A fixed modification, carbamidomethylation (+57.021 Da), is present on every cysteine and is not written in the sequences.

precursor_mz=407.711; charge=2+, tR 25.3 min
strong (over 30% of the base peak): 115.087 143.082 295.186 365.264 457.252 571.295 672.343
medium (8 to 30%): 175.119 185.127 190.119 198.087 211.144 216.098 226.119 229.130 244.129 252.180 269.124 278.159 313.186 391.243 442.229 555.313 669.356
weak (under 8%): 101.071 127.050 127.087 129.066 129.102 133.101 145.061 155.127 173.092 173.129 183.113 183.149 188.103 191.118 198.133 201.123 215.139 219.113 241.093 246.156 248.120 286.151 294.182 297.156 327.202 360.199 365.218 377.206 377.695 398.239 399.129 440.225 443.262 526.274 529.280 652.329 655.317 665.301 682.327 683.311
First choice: [Carbamyl]-VTNPNAR
Match probability: 99%
Other possibilities: -
PTMs: carbamylation on the N-terminus
Chemical formula: C32H55N13O12
Observed mass: 813.407 Da
Residues the ladder does not order: none
Labelled peaks: a1 115.09 | y4 457.25 | y6 672.34 | b1 143.08 | y5 571.30 | int(TN) 216.10 | y4++ 229.13 | b2-H2O 226.12 | y1 175.12 | b2 244.13 | int(TN-H2O) 198.09 | y4-NH3 440.23 | y6-NH3 655.32 | y3 360.20 | y2 246.16 | y5++ 286.15 | int(TN-CO) 188.10

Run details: The sample under study is from Homo sapiens. Experimental condition: material: cells; strain: 143B.TK- and its rho0 derivative (mixed); method: SILAC labelling, Q Exactive; silac mix: rho0 cells versus parental 143B.TK- cells. Digestion of the proteins employed trypsin. Precursor fragmentation: HCD.